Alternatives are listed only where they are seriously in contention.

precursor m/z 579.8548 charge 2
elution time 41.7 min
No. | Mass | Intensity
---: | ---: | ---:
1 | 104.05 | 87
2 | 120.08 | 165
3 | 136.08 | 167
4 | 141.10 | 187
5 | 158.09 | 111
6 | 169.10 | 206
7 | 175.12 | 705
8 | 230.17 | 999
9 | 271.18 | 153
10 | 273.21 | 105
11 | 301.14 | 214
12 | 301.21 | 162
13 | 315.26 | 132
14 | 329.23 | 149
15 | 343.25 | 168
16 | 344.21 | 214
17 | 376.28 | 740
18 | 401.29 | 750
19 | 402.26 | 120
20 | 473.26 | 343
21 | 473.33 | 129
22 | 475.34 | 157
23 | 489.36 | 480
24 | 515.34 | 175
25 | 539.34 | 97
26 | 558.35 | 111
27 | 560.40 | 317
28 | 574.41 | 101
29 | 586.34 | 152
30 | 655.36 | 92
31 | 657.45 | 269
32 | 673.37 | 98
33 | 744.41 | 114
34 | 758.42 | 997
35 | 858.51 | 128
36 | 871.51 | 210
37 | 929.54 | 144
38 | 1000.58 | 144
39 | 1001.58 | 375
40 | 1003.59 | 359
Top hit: [TMT6plex]-ATLQDIIR
Posterior probability: 0.99
Next best: none in contention
Molecular formula: C48[13C]4H92N13[15N]O15
Calculated monoisotopic mass: 1157.6971 Da
Error: -1.8 ppm
Share of listed intensity explained: 44%
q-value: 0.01
From protein: Glycogen phosphorylase, muscle form (PYGM, P00489)
Precursor neutral mass: 1157.695 Da
Residues whose order the peaks leave open: Q4-D5
Identified fragments: y(1)-NH3 at 158.09, y(1) at 175.12, intact tag at 230.17, y(2)-NH3 at 271.18, a(1) at 273.21, b(1) at 301.21, y(3) at 401.29, b(2) at 402.26, b(3) at 515.34, b(5) at 758.42, y(7) at 858.51, b(6) at 871.51

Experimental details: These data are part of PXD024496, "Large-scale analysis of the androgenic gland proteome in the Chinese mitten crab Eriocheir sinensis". This sample is of Eriocheir sinensis origin. Proteolysis: trypsin. Acquisition details: instrument Q Exactive HF, fragmentation HCD.